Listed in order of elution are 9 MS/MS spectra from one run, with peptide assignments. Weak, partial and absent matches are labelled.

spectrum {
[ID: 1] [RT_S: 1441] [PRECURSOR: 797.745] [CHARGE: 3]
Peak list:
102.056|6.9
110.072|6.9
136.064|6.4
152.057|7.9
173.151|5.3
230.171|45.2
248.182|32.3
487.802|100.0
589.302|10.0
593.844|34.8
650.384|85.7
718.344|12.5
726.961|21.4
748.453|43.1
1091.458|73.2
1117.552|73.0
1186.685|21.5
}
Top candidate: [TMT6plex]-TEEEEEDLPDAQTAAK[TMT6plex]R selected as M+1
Match confidence: 90%
Competing matches: n/a
Molecular formula: C94[13C]8H166N24[15N]2O39
Interpreted peaks: 487.802 is y(7)^2 | 1186.685 is y(9) +PD | 593.844 is y(9)^2 | 650.384 is y(10)^2 +L | 589.302 is b(3) +[TMT6plex]-TEE | 718.344 is b(4) +E | 1091.458 is b(7) +EED | 102.056 is imm. E | 230.171 is intact tag

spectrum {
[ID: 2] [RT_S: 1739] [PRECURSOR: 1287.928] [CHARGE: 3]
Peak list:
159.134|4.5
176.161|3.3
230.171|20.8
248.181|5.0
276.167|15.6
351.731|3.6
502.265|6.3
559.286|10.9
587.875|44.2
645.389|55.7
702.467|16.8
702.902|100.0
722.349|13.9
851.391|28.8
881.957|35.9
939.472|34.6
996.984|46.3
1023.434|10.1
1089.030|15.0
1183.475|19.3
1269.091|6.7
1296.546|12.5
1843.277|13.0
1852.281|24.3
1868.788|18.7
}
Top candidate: [TMT6plex]-K[TMT6plex]DK[TMT6plex]DDDGGEDDDANC[Carbamidomethyl]NLIC[Carbamidomethyl]GDEYGPETR selected as M+1
Match confidence: 98%
Competing matches: n/a
Molecular formula: C148[13C]12H249N40[15N]3O63S2
Interpreted peaks: 276.167 is y(2) +TR | 502.265 is y(4) +PE | 559.286 is y(5) +G | 722.349 is y(6) +Y | 851.391 is y(7) +E | 1023.434 is y(9) +GD | 1183.475 is y(10) +C[Carbamidomethyl] | 1296.546 is y(11) +I | 1868.788 is y(16) | 351.731 is b(2)^2 +[TMT6plex]-K[TMT6plex]D | 587.875 is b(4)^2 +K[TMT6plex]D | 645.389 is b(5)^2 +D | 702.902 is b(6)^2 +D | 881.957 is b(10)^2 | 939.472 is b(11)^2 +D | 996.984 is b(12)^2 +D | 230.171 is intact tag

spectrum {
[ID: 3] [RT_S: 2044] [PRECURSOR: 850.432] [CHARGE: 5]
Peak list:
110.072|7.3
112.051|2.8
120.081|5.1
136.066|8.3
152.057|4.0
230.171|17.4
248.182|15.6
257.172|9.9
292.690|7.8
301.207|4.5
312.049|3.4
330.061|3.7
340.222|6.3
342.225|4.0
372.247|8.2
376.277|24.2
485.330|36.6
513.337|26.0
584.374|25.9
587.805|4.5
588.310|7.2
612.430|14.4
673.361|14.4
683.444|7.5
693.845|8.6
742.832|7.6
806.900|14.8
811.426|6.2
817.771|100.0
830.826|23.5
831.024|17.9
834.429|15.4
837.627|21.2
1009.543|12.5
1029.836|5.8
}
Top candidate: [TMT6plex]-AAIPPPVYEEQDRPRS[Phospho]PTGPSNSFLANM[Oxidation]GGTVAHK[TMT6plex] selected as M+2
Match confidence: 65%
Competing matches: [TMT6plex]-AAIPPPVYEEQDRPRSPTGPSNS[Phospho]FLANM[Oxidation]GGTVAHK[TMT6plex] selected as M+2 - 5%; [TMT6plex]-AAIPPPVYEEQDRPRSPTGPS[Phospho]NSFLANM[Oxidation]GGTVAHK[TMT6plex] selected as M+2 - 5%; something else - 25%
Localization is not certain.
Interpreted peaks under the best match: 376.277 is y(1) +K[TMT6plex] | 513.337 is y(2) +H | 257.172 is y(2)^2 | 584.374 is y(3) +A | 292.690 is y(3)^2 | 683.444 is y(4) +V | 342.225 is y(4)^2 | 301.207 is b(1) +[TMT6plex]-A | 372.247 is b(2) +A | 485.330 is b(3) +I | 1029.836 is b(26)^3 | 1009.543 is b(16)-H3PO4^2 | 110.072 is imm. H | 120.081 is imm. F | 230.171 is intact tag

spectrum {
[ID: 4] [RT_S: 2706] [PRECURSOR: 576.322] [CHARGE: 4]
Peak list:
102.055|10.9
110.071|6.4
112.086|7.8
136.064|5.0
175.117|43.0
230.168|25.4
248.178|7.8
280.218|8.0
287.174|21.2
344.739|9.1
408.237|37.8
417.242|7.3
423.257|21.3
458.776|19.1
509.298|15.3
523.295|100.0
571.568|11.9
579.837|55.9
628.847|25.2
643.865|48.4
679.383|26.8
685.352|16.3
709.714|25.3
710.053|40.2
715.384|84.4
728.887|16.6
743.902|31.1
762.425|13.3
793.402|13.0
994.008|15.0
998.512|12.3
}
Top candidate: [TMT6plex]-K[TMT6plex]EEAEIQAELERLER selected as M+1
Match confidence: 99%
Competing matches: n/a
Molecular formula: C93[13C]8H171N25[15N]2O33
Interpreted peaks: 175.117 is y(1) +R | 417.242 is y(3) +LE | 287.174 is y(4)^2 +R | 408.237 is y(6)^2 +LE | 628.847 is y(10)^2 | 728.887 is y(12)^2 +AE | 793.402 is y(13)^2 +E | 423.257 is b(3)^2 +[TMT6plex]-K[TMT6plex]EE | 458.776 is b(4)^2 +A | 523.295 is b(5)^2 +E | 579.837 is b(6)^2 +I | 643.865 is b(7)^2 +Q | 679.383 is b(8)^2 +A | 743.902 is b(9)^2 +E | 709.714 is b(14)^3 | 685.352 is y(5)-NH3 | 998.512 is y(8)-NH3 | 571.568 is p-H2O^4 | 102.055 is imm. E | 112.086 is imm. R-NH3 | 230.168 is intact tag | 710.053 is b(14)^3 iso1

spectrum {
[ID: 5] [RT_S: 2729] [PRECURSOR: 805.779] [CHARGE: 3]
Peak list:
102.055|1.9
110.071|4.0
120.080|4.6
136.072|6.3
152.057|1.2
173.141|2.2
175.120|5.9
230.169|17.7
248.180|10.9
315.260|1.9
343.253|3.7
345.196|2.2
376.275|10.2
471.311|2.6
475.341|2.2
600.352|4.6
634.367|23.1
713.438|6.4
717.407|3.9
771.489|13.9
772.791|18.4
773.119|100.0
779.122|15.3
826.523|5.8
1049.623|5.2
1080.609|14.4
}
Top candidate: [TMT6plex]-LQELLGPS[Phospho]PQRDPQAVK[TMT6plex] selected as M+1
Match confidence: 99%
Competing matches: n/a
Molecular formula: C98[13C]8H179N26[15N]2O33P
Interpreted peaks: 376.275 is y(1) +K[TMT6plex] | 475.341 is y(2) +V | 771.489 is y(5) +PQA | 634.367 is y(9)^2 | 343.253 is b(1) +[TMT6plex]-L | 471.311 is b(2) +Q | 600.352 is b(3) +E | 713.438 is b(4) +L | 826.523 is b(5) +L | 717.407 is y(11)-H3PO4^2 | 1049.623 is b(8)-H3PO4 | 315.260 is a(1) | 772.791 is p-H3PO4^3 | 102.055 is imm. E | 230.169 is intact tag | 773.119 is p-H3PO4^3 iso1

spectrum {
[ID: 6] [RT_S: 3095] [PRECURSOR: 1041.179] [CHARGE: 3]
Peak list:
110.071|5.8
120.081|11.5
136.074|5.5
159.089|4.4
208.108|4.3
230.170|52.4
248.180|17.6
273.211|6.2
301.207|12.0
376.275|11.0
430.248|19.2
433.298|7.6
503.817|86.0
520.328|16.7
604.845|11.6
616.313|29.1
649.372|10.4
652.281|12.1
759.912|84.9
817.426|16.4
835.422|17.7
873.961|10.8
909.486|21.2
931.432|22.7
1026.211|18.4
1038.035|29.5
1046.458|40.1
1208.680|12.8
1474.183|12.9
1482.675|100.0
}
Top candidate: [TMT6plex]-AEGEWEDQEALDYFSDK[TMT6plex]ESGK[TMT6plex] selected as M+1
Match confidence: 99%
Competing matches: n/a
Molecular formula: C129[13C]12H209N28[15N]3O48
Interpreted peaks: 376.275 is y(1) +K[TMT6plex] | 433.298 is y(2) +G | 520.328 is y(3) +S | 649.372 is y(4) +E | 503.817 is y(5)^2 +K[TMT6plex] | 1208.680 is y(7) +SD | 604.845 is y(7)^2 | 759.912 is y(9)^2 +YF | 817.426 is y(10)^2 +D | 873.961 is y(11)^2 +L | 909.486 is y(12)^2 +A | 1038.035 is y(14)^2 +QE | 301.207 is b(1) +[TMT6plex]-A | 430.248 is b(2) +E | 616.313 is b(4) +GE | 931.432 is b(6) +WE | 1046.458 is b(7) +D | 273.211 is a(1) | 120.081 is imm. F | 136.074 is imm. Y | 159.089 is imm. W | 230.170 is intact tag

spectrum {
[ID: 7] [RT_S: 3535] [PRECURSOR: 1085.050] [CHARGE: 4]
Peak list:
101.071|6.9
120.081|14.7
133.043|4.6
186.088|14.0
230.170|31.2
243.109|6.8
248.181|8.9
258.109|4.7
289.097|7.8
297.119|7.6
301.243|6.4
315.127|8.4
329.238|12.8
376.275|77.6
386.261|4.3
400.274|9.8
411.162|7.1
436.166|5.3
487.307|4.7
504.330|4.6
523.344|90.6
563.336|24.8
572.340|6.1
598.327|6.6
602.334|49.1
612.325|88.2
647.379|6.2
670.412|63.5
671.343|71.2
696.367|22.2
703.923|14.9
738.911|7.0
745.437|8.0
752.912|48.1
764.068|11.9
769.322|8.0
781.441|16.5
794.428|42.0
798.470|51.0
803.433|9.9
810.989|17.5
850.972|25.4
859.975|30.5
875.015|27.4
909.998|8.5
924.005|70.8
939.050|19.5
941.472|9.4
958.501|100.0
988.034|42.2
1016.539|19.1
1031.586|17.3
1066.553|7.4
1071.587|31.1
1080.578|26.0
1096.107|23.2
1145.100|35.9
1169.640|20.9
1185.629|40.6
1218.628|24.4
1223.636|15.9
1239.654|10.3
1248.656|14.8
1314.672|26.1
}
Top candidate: [TMT6plex]-VASDS[Phospho]PK[TMT6plex]PALTLQQGQEFSAGGQNAENLC[Carbamidomethyl]QFFK[TMT6plex] selected as M+2
Match confidence: 80%
Competing matches: [TMT6plex]-VASDS[Phospho]PK[TMT6plex]PALTLQQGQEFSAGGQN[Deamidated]AENLC[Carbamidomethyl]QFFK[TMT6plex] selected as M+1 - 15%
The 1 Da shift has two readings: isotope or deamidation.
Interpreted peaks under the best match: 376.275 is y(1) +K[TMT6plex] | 523.344 is y(2) +F | 670.412 is y(3) +F | 798.470 is y(4) +Q | 958.501 is y(5) +C[Carbamidomethyl] | 1071.587 is y(6) +L | 1185.629 is y(7) +N | 1314.672 is y(8) +E | 329.238 is b(1) +[TMT6plex]-V | 400.274 is b(2) +A | 487.307 is b(3) +S | 602.334 is b(4) +D | 1223.636 is b(7) +S[Phospho]PK[TMT6plex] | 612.325 is b(7)^2 | 696.367 is b(9)^2 +PA | 752.912 is b(10)^2 +L | 803.433 is b(11)^2 +T | 859.975 is b(12)^2 +L | 924.005 is b(13)^2 +Q | 988.034 is b(14)^2 +Q | 1016.539 is b(15)^2 +G | 1080.578 is b(16)^2 +Q | 1145.100 is b(17)^2 +E | 1218.628 is b(18)^2 +F | 781.441 is y(4)-NH3 | 941.472 is y(5)-NH3 | 563.336 is b(7)-H3PO4^2 | 647.379 is b(9)-H3PO4^2 | 703.923 is b(10)-H3PO4^2 | 794.428 is b(11)-H2O^2 | 810.989 is b(12)-H3PO4^2 | 850.972 is b(12)-H2O^2 | 875.015 is b(13)-H3PO4^2 | 939.050 is b(14)-H3PO4^2 | 1031.586 is b(16)-H3PO4^2 | 1096.107 is b(17)-H3PO4^2 | 1169.640 is b(18)-H3PO4^2 | 301.243 is a(1) | 186.088 is QG internal | 243.109 is QN internal | 258.109 is QE internal | 289.097 is C[Carbamidomethyl]Q internal | 297.119 is GQE-H2O internal | 315.127 is GQE internal | 436.166 is C[Carbamidomethyl]QF internal | 101.071 is imm. Q | 120.081 is imm. F | 133.043 is imm. C(cam) | 230.170 is intact tag

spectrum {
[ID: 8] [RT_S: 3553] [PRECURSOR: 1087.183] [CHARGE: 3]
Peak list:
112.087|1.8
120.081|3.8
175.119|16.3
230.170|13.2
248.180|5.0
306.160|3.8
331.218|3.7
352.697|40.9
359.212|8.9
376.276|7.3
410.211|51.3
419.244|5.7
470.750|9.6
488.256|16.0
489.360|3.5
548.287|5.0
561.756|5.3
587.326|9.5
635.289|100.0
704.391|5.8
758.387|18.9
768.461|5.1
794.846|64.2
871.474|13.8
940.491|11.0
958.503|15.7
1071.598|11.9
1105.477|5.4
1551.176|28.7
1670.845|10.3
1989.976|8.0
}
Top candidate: [TMT6plex]-EEVGNISILQENDFGDFGMDDREIMR selected as M+1
Match confidence: 98%
Competing matches: n/a
Molecular formula: C135[13C]4H217N36[15N]O49S2
Interpreted peaks: 175.119 is y(1) +R | 306.160 is y(2) +M | 419.244 is y(3) +I | 548.287 is y(4) +E | 704.391 is y(5) +R | 352.697 is y(5)^2 | 410.211 is y(6)^2 +D | 561.756 is y(9)^2 +GMD | 635.289 is y(10)^2 +F | 794.846 is y(13)^2 +FGD | 359.212 is b(1) +[TMT6plex]-E | 488.256 is b(2) +E | 587.326 is b(3) +V | 758.387 is b(5) +GN | 871.474 is b(6) +I | 958.503 is b(7) +S | 1071.598 is b(8) +I | 1670.845 is b(13) | 1989.976 is b(16) +FGD | 1105.477 is y(9)-NH3 | 940.491 is b(7)-H2O | 331.218 is a(1) | 112.087 is imm. R-NH3 | 120.081 is imm. F | 230.170 is intact tag

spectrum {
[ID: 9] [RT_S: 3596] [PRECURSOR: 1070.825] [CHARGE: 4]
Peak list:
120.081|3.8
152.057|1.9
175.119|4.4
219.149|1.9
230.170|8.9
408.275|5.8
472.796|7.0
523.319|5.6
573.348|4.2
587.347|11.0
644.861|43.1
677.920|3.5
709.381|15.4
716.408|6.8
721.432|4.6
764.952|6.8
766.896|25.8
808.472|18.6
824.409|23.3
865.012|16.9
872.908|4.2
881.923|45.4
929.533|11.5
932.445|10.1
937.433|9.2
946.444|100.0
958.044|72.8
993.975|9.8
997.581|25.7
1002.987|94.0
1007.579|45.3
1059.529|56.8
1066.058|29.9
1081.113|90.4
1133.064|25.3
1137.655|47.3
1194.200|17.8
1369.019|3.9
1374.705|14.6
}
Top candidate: [TMT6plex]-K[TMT6plex]VEETQDEDDDELIFVGEISSSK[TMT6plex]PAISNILNR selected as M+2
Match confidence: 99%
Competing matches: n/a
Molecular formula: C177[13C]12H308N43[15N]3O65
Interpreted peaks: 175.119 is y(1) +R | 716.408 is y(6) | 997.581 is y(9) +PAI | 677.920 is y(10)^2 +K[TMT6plex] | 721.432 is y(11)^2 +S | 764.952 is y(12)^2 +S | 808.472 is y(13)^2 +S | 865.012 is y(14)^2 +I | 929.533 is y(15)^2 +E | 958.044 is y(16)^2 +G | 1007.579 is y(17)^2 +V | 1081.113 is y(18)^2 +F | 1137.655 is y(19)^2 +I | 1194.200 is y(20)^2 +L | 408.275 is b(3)^2 +[TMT6plex]-K[TMT6plex]VE | 472.796 is b(4)^2 +E | 523.319 is b(5)^2 +T | 587.347 is b(6)^2 +Q | 644.861 is b(7)^2 +D | 709.381 is b(8)^2 +E | 766.896 is b(9)^2 +D | 824.409 is b(10)^2 +D | 881.923 is b(11)^2 +D | 946.444 is b(12)^2 +E | 1002.987 is b(13)^2 +L | 1059.529 is b(14)^2 +I | 1133.064 is b(15)^2 +F | 937.433 is b(12)-H2O^2 | 993.975 is b(13)-H2O^2 | 1066.058 is p-NH3^4 | 120.081 is imm. F | 230.170 is intact tag

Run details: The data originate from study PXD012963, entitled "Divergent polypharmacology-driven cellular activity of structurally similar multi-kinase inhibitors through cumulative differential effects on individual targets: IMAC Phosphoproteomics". The sample is from Homo sapiens. Experimental condition: strain: NCI-H1155; material: cells; health: lung cancer cell line; dose: 1 µM; time: 3 h; extract: IMAC phosphopeptide enrichment; tmt channels: DMSO vehicle, foretinib, cabozantinib (duplicates each). enzyme=trypsin. The experiment used Q Exactive as its mass spectrometer.